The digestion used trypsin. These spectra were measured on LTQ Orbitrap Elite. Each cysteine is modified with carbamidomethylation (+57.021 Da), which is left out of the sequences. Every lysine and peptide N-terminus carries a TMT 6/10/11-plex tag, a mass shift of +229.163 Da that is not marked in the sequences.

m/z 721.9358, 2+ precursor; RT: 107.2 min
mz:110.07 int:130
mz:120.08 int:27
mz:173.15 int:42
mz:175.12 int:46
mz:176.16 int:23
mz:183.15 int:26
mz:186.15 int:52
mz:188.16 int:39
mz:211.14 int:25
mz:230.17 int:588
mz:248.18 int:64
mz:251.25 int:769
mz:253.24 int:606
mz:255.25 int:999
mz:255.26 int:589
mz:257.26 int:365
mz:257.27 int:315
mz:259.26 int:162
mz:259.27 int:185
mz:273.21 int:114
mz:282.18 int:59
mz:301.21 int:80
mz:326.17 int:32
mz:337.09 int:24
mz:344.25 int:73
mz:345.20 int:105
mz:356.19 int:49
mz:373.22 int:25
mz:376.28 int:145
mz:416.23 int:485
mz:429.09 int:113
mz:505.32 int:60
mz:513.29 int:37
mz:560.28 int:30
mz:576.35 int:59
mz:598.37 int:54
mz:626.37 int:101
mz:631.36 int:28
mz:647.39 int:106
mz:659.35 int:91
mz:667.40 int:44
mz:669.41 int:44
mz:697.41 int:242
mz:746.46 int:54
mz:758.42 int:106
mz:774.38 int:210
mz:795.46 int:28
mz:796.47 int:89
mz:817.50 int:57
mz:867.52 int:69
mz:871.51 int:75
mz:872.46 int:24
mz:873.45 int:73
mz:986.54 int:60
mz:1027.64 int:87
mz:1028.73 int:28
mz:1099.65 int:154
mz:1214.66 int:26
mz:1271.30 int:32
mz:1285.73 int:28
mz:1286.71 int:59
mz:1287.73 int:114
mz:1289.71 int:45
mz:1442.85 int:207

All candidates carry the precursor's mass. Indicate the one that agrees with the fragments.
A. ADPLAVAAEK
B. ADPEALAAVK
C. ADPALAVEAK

Final answer: A, ADPLAVAAEK.

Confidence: almost certain
Ion assignments:
  230.17 tag ion
  273.21 a_1+
  282.18 PLA internal
  301.21 b_1+
  326.17 DPL internal
  376.28 y_1+
  416.23 b_2+
  505.32 y_2+
  513.29 b_3+
  576.35 y_3+
  598.37 a_4+
  626.37 b_4+
  647.39 y_4+
  669.41 a_5+
  697.41 b_5+
  746.46 y_5+
  796.47 b_6+
  817.50 y_6+
  867.52 b_7+
  1027.64 y_8+